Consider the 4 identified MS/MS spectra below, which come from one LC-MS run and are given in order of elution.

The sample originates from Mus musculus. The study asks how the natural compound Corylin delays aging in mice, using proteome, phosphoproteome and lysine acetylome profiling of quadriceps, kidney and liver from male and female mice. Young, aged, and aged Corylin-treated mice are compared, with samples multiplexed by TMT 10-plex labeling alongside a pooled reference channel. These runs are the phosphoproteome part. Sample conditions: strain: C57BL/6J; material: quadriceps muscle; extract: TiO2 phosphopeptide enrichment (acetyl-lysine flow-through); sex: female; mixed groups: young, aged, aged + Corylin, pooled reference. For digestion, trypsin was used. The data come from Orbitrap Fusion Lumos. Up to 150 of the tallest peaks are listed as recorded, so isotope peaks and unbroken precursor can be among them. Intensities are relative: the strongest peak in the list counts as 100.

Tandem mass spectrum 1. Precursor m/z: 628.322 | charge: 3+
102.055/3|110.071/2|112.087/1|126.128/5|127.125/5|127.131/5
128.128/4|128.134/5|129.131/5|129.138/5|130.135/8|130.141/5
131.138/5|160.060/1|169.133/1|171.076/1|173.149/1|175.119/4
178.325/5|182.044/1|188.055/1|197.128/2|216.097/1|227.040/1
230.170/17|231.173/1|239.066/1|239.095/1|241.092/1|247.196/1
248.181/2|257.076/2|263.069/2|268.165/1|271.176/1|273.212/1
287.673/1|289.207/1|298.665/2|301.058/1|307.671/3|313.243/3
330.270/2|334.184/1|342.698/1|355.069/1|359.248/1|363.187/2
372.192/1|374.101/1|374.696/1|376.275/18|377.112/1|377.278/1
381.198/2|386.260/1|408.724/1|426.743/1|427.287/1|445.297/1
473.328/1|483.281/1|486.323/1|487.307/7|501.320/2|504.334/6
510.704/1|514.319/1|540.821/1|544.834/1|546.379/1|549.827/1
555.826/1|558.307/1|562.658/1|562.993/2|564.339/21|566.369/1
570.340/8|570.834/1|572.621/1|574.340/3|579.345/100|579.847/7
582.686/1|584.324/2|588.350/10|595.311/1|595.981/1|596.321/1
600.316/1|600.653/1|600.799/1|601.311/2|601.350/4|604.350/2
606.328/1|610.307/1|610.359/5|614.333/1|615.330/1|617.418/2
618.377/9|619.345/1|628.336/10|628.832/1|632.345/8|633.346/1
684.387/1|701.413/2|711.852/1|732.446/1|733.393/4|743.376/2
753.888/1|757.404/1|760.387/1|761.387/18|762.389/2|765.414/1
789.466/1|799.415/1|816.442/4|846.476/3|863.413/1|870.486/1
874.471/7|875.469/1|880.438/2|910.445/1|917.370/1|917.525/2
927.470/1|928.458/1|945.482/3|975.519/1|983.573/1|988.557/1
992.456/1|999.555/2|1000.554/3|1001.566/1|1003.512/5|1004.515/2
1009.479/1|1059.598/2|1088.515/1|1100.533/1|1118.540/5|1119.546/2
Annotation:
376.275	y1 +K[TMT6plex]
504.334	y2 +Q
618.377	y3 +N
765.414	y4 +M[Oxidation]
880.438	y5 +D
1009.479	y6 +E
632.345	b3 +[TMT6plex]-SSK[Succinyl]
761.387	b4 +E
381.198	b4++
874.471	b5 +L
1003.512	b6 +E
1118.540	b7 +D
359.248	y1-NH3
486.323	y2-H2O
487.307	y2-NH3
601.350	y3-NH3
701.413	y4-CH4SO
374.696	y4-NH3++
816.442	y5-CH4SO
863.413	y5-NH3
945.482	y6-CH4SO
992.456	y6-NH3
614.333	b3-H2O
307.671	b3-H2O++
743.376	b4-H2O
372.192	b4-H2O++
1100.533	b7-H2O
289.207	a1
604.350	a3
733.393	a4
846.476	a5
975.519	a6
377.112	internal DM[Oxidation]N
102.055	immonium E
230.170	cleaved tag
126.128	reporter ion
127.125	reporter ion
127.131	reporter ion
128.128	reporter ion
128.134	reporter ion
129.131	reporter ion
129.138	reporter ion
130.135	reporter ion
130.141	reporter ion
131.138	reporter ion
231.173	cleaved tag M+1
377.278	y1 M+1
633.346	b3 M+1
762.389	b4 M+1
875.469	b5 M+1
1004.515	b6 M+1
1119.546	b7 M+1
ID: [TMT6plex]-SSK[Succinyl]ELEDM[Oxidation]NQK[TMT6plex] (0.90)
Calculated mass: 1881.9396 Da | Protein's organism: Mus musculus | Observed mass: 1881.944 Da

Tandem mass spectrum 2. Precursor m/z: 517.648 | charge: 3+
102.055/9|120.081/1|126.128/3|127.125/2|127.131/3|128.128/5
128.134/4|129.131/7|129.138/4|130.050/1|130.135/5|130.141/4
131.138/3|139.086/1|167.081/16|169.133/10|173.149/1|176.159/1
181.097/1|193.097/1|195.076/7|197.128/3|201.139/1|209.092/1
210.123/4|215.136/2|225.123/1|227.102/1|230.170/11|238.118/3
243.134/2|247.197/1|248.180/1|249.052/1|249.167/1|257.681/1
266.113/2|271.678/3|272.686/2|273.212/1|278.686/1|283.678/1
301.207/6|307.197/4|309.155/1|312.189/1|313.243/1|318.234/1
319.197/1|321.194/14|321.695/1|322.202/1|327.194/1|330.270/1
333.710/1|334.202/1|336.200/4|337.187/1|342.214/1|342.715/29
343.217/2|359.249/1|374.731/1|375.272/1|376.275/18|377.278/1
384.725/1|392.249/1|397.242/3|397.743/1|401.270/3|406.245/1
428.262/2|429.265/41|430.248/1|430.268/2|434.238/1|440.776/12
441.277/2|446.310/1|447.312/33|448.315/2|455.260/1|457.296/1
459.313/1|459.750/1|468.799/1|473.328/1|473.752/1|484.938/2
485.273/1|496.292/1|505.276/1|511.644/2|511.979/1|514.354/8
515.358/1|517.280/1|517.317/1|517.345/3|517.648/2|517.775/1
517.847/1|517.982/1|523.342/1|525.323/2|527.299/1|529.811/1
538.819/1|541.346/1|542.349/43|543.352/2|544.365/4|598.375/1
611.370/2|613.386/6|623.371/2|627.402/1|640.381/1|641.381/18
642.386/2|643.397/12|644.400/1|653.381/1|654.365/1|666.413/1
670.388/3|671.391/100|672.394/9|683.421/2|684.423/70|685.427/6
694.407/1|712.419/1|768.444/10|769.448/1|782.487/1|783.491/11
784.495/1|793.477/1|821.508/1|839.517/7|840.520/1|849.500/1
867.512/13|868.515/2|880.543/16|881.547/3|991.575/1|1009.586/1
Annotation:
376.275	y1 +K[TMT6plex]
447.312	y2 +A
544.365	y3 +P
272.686	y3++
613.386	y4 +S[Dehydrated]
307.197	y4++
684.423	y5 +A
342.715	y5++
783.491	y6 +V
392.249	y6++
880.543	y7 +P
440.776	y7++
1009.586	y8 +E
301.207	b1 +[TMT6plex]-A
429.265	b2 +Q
542.349	b3 +L
671.391	b4 +E
768.444	b5 +P
867.512	b6 +V
359.249	y1-NH3
666.413	y5-H2O
333.710	y5-H2O++
334.202	y5-NH3++
991.575	y8-H2O
496.292	y8-H2O++
525.323	b3-NH3
653.381	b4-H2O
654.365	b4-NH3
849.500	b6-H2O
273.212	a1
401.270	a2
514.354	a3
643.397	a4
839.517	a6
511.644	parent-H2O+++
517.648	parent+++
139.086	internal S[Dehydrated]P-CO
167.081	internal S[Dehydrated]P
169.133	internal PV-CO
197.128	internal PV
209.092	internal EP-H2O
225.123	internal LE-H2O
227.102	internal EP
238.118	internal AS[Dehydrated]P
243.134	internal LE
309.155	internal AS[Dehydrated]PA
337.187	internal PVAS[Dehydrated]
434.238	internal PVAS[Dehydrated]P
505.276	internal PVAS[Dehydrated]PA
102.055	immonium E
230.170	cleaved tag
126.128	reporter ion
127.125	reporter ion
127.131	reporter ion
128.128	reporter ion
128.134	reporter ion
129.131	reporter ion
129.138	reporter ion
130.135	reporter ion
130.141	reporter ion
131.138	reporter ion
343.217	y5++ M+1
377.278	y1 M+1
430.268	b2 M+1
441.277	y7++ M+1
448.315	y2 M+1
511.979	parent-H2O+++ M+1
515.358	a3 M+1
517.982	parent+++ M+1
543.352	b3 M+1
644.400	a4 M+1
672.394	b4 M+1
685.427	y5 M+1
769.448	b5 M+1
784.495	y6 M+1
840.520	a6 M+1
868.515	b6 M+1
881.547	y7 M+1
ID: [TMT6plex]-AQLEPVAS[Dehydrated]PAK[TMT6plex] (0.90)
Calculated mass: 1549.9234 Da | Protein's organism: Mus musculus | Observed mass: 1549.922 Da

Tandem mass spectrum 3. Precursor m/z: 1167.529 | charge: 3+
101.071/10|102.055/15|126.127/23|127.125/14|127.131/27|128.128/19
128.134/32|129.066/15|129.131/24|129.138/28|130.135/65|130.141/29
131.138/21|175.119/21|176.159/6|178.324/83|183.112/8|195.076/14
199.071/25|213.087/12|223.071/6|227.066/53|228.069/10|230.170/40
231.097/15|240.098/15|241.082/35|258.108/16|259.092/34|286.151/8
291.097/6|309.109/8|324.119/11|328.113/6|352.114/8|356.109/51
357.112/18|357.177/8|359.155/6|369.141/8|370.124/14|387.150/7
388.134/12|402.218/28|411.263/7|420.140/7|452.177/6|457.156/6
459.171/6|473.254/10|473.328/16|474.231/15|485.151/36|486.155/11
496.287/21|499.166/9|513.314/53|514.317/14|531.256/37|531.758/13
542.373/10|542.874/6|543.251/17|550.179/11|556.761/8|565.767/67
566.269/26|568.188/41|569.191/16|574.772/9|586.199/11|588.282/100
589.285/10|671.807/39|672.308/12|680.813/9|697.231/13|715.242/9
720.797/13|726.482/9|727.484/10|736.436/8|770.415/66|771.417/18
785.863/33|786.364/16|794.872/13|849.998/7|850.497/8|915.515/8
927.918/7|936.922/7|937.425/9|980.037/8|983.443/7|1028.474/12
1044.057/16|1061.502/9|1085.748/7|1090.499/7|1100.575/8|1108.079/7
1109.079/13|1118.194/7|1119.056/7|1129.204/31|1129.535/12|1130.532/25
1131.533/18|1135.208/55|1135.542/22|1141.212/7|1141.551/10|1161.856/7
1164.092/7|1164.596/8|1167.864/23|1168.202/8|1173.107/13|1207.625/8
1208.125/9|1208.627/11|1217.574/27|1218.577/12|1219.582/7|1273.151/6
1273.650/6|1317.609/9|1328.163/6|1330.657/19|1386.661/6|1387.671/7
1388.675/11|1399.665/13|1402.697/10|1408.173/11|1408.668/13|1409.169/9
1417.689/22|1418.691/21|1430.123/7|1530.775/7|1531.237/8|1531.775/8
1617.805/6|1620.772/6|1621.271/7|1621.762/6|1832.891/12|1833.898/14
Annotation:
175.119	y1 +R
513.314	y4 +PLQ
770.415	y6 +QE
1130.532	y10
1217.574	y11 +S
1330.657	y12 +L
1417.689	y13 +S
1530.775	y14 +L
1617.805	y15 +S
1832.891	y17 +SQ
402.218	b2 +[TMT6plex]-GD
473.254	b3 +A
588.282	b4 +D
720.797	b11++
1430.123	b25++
286.151	y2-NH3
496.287	y4-NH3
1408.173	y26-H3PO4++
671.807	b11-H3PO4++
785.863	b13-H3PO4++
936.922	b16-H3PO4++
1161.856	parent-NH3+++
101.071	immonium Q
102.055	immonium E
230.170	cleaved tag
126.127	reporter ion
127.125	reporter ion
127.131	reporter ion
128.128	reporter ion
128.134	reporter ion
129.131	reporter ion
129.138	reporter ion
130.135	reporter ion
130.141	reporter ion
131.138	reporter ion
514.317	y4 M+1
589.285	b4 M+1
672.308	b11-H3PO4++ M+1
771.417	y6 M+1
786.364	b13-H3PO4++ M+1
937.425	b16-H3PO4++ M+1
1131.533	y10 M+1
1218.577	y11 M+1
1219.582	y11 M+2
1408.668	y26-H3PO4++ M+1
1409.169	y26-H3PO4++ M+2
1418.691	y13 M+1
1531.775	y14 M+1
1833.898	y17 M+1
ID: [TMT6plex]-GDADT[Phospho]RTN[Deamidated]SPDLDSQSLSLSSGTDQEPLQR (0.90)
Calculated mass: 3499.5791 Da | Protein's organism: Mus musculus | Observed mass: 3499.565 Da

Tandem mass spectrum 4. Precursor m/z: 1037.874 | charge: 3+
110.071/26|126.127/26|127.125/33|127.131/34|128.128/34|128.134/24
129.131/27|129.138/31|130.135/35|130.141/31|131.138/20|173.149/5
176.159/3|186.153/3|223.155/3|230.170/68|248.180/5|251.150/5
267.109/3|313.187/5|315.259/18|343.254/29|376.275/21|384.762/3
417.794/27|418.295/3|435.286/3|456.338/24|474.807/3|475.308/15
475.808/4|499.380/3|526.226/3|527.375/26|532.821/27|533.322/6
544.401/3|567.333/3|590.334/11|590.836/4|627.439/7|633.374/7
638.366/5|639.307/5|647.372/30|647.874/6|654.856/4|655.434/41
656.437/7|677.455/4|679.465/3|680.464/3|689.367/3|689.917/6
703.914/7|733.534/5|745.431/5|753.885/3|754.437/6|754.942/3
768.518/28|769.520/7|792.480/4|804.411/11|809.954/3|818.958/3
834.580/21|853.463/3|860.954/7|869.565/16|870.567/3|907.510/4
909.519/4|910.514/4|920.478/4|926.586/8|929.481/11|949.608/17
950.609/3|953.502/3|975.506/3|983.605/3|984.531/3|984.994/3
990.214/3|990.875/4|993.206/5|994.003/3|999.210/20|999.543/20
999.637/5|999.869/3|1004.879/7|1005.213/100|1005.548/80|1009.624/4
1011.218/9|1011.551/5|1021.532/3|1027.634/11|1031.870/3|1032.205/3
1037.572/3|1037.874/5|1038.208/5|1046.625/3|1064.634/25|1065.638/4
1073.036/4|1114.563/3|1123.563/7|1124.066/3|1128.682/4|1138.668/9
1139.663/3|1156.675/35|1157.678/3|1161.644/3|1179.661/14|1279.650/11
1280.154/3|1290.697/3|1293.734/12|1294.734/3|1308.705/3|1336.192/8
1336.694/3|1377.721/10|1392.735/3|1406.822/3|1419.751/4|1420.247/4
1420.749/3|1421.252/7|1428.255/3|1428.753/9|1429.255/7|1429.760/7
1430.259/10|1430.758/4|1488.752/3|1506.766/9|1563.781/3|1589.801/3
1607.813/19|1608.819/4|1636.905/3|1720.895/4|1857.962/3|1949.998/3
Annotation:
376.275	y1 +K[TMT6plex]
733.534	y2 +K[TMT6plex]
834.580	y3 +T
417.794	y3++
949.608	y4 +N[Deamidated]
475.308	y4++
1064.634	y5 +D
532.821	y5++
343.254	b1 +[TMT6plex]-I
456.338	b2 +L
527.375	b3 +A
655.434	b4 +Q
768.518	b5 +I
869.565	b6 +T
926.586	b7 +G
1027.634	b8 +T
1156.675	b9 +E
1293.734	b10 +H
647.372	b10++
1406.822	b11 +L
703.914	b11++
754.437	b12++ +T
1636.905	b13 +E
818.958	b13++
1046.625	y5-H2O
1161.644	y6-NH3
1290.697	y7-NH3
1009.624	b8-H2O
1138.668	b9-H2O
638.366	b10-H2O++
745.431	b12-H2O++
809.954	b13-H2O++
853.463	b14-H3PO4++
315.259	a1
499.380	a3
627.439	a4
999.637	a8
1128.682	a9
1004.879	parent-H3PO4+++
1031.870	parent-NH3+++
223.155	internal HL-CO
251.150	internal HL
267.109	internal EH
313.187	internal LAQ
689.367	internal DN[Deamidated]TK[TMT6plex]
110.071	immonium H
230.170	cleaved tag
126.127	reporter ion
127.125	reporter ion
127.131	reporter ion
128.128	reporter ion
128.134	reporter ion
129.131	reporter ion
129.138	reporter ion
130.135	reporter ion
130.141	reporter ion
131.138	reporter ion
418.295	y3++ M+1
475.808	y4++ M+1
533.322	y5++ M+1
647.874	b10++ M+1
656.437	b4 M+1
754.942	b12++ M+1
769.520	b5 M+1
870.567	b6 M+1
950.609	y4 M+1
1005.213	parent-H3PO4+++ M+1
1005.548	parent-H3PO4+++ M+2
1032.205	parent-NH3+++ M+1
1065.638	y5 M+1
1139.663	b9-H2O M+1
1157.678	b9 M+1
1294.734	b10 M+1
ID: [TMT6plex]-ILAQITGTEHLTES[Phospho]ENDN[Deamidated]TK[TMT6plex]K[TMT6plex] isolated at M+1 (0.90)
Calculated mass: 3109.6153 Da | Protein's organism: Mus musculus | Observed mass: 3110.600 Da (M+1 peak)